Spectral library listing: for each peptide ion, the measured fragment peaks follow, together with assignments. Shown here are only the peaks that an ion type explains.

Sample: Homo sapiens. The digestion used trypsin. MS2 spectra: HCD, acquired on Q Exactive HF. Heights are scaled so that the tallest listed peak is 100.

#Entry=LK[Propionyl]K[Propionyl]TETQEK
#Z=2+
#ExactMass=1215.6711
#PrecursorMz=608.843
|| m/z || intensidad % || asignación ||
|| 919.476 || 100 || y7 ||
|| 735.354 || 60 || y6 ||
|| 86.097 || 53 || L/I immonium ||
|| 298.213 || 41 || b2 ||
|| 552.303 || 39 || y8(2+) ||
|| 84.082 || 38 || K-NH3 immonium ||
|| 505.264 || 19 || y4 ||
|| 482.336 || 17 || b3 ||
|| 634.305 || 14 || y5 ||
|| 129.103 || 13 || y1-H2O ||
|| 147.113 || 12 || y1 ||
|| 901.460 || 10 || y7-H2O ||
|| 281.186 || 10 || b2-NH3 ||
|| 1103.600 || 9 || y8 ||
|| 276.157 || 9 || y2 ||
|| 258.146 || 8 || y2-H2O ||
|| 543.296 || 8 || y8-H2O(2+) ||
|| 369.252 || 7 || int(K[Propionyl]K[Propionyl]) ||
|| 404.215 || 6 || y3 ||
|| 717.348 || 5 || y6-H2O ||
|| 599.838 || 5 || prec-H2O(2+) ||
|| 130.087 || 4 || y1-NH3 ||
|| 387.189 || 4 || y3-NH3 ||
|| 286.178 || 4 || int(K[Propionyl]T) ||
|| 386.204 || 4 || y3-H2O ||
|| 516.270 || 4 || int(K[Propionyl]TET) ||
|| 101.072 || 3 || Q immonium ||
|| 460.246 || 3 || y7(2+) ||
|| 616.293 || 3 || y5-H2O ||
|| 415.220 || 2 || int(K[Propionyl]TE) ||
|| 470.298 || 2 || int(K[Propionyl]K[Propionyl]T) ||
|| 565.374 || 2 || b4-H2O ||
|| 230.113 || 2 || int(TQ) ||
|| 451.236 || 2 || y7-H2O(2+) ||
Chance of being right: 90%

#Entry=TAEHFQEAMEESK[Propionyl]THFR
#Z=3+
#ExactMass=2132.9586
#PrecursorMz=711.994
|| m/z || intensidad % || asignación ||
|| 831.450 || 100 || y6 ||
|| 914.402 || 99 || b8 ||
|| 960.493 || 85 || y7 ||
|| 560.296 || 81 || y4 ||
|| 1089.535 || 74 || y8 ||
|| 175.120 || 59 || y1 ||
|| 843.367 || 55 || b7 ||
|| 322.189 || 48 || y2 ||
|| 459.249 || 43 || y3 ||
|| 1045.449 || 39 || b9 ||
|| 744.424 || 37 || y5 ||
|| 1221.583 || 31 || y9 iso1 ||
|| 714.318 || 29 || b6 ||
|| 586.263 || 27 || b5 ||
|| 1220.580 || 26 || y9 ||
|| 457.705 || 26 || b8(2+) ||
|| 1174.488 || 25 || b10 ||
|| 416.224 || 24 || y6(2+) ||
|| 173.093 || 20 || b2 ||
|| 439.195 || 20 || b4 ||
|| 471.746 || 20 || y7-H2O(2+) ||
|| 1291.628 || 18 || y10 ||
|| 848.901 || 18 || y13(2+) iso1 ||
|| 916.932 || 18 || y14(2+) ||
|| 1071.525 || 18 || y8-H2O ||
|| 611.621 || 16 || y14(3+) ||
|| 610.787 || 16 || y9(2+) ||
|| 848.402 || 16 || y13(2+) ||
|| 422.185 || 15 || b7(2+) ||
|| 766.351 || 15 || y12-NH3(2+) ||
|| 285.135 || 14 || int(HF) ||
|| 267.110 || 12 || int(EH) ||
|| 261.091 || 12 || int(ME) ||
|| 411.198 || 12 || a4 ||
|| 896.398 || 12 || b8-H2O ||
|| 536.266 || 12 || y8-H2O(2+) ||
|| 249.099 || 12 || int(EH-H2O) ||
|| 1390.569 || 11 || b12 ||
|| 981.458 || 11 || y15(2+) ||
|| 1303.527 || 11 || b11 ||
|| 558.269 || 11 || a5 ||
|| 280.651 || 10 || y4(2+) ||
Chance of being right: 90%

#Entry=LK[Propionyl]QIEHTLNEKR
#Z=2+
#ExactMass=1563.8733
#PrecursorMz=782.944
|| m/z || intensidad % || asignación ||
|| 298.214 || 100 || b2 ||
|| 175.120 || 70 || y1 ||
|| 1026.538 || 57 || y8 ||
|| 1267.688 || 52 || y10 ||
|| 1139.634 || 44 || y9 ||
|| 760.438 || 43 || y6 ||
|| 773.934 || 43 || prec-H2O(2+) ||
|| 897.489 || 42 || y7 ||
|| 426.270 || 40 || b3 ||
|| 726.401 || 30 || y11(2+) ||
|| 303.213 || 25 || y2 ||
|| 634.350 || 23 || y10(2+) ||
|| 1250.643 || 20 || y10-NH3 ||
|| 110.072 || 19 || H immonium ||
|| 659.378 || 18 || y5 ||
|| 625.834 || 17 || y10-NH3(2+) ||
Chance of being right: 90%

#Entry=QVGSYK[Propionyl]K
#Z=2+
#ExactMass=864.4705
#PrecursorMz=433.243
|| m/z || intensidad % || asignación ||
|| 424.238 || 100 || prec-H2O(2+) ||
|| 84.082 || 95 || K-NH3 immonium ||
|| 638.353 || 86 || y5 ||
|| 200.140 || 64 || a2 ||
|| 331.235 || 52 || y2 ||
|| 129.103 || 49 || y1-H2O ||
|| 494.299 || 44 || y3 ||
|| 147.113 || 36 || y1 ||
|| 72.082 || 30 || V immonium ||
|| 211.109 || 28 || b2-NH3 ||
|| 310.675 || 23 || y5-H2O(2+) ||
|| 210.125 || 21 || b2-H2O ||
|| 136.076 || 20 || Y immonium ||
|| 130.087 || 20 || y1-NH3 ||
|| 84.045 || 17 || Q-NH3 immonium ||
|| 581.330 || 14 || y4 ||
|| 101.072 || 14 || a1 ||
|| 291.170 || 13 || y4(2+) ||
|| 492.245 || 10 || int(GSYK[Propionyl]) ||
|| 620.347 || 10 || y5-H2O ||
|| 228.136 || 9 || b2 ||
|| 313.224 || 7 || y2-H2O ||
|| 517.243 || 6 || b5-H2O ||
|| 319.679 || 6 || y5(2+) ||
|| 354.178 || 5 || b4-H2O ||
Chance of being right: 90%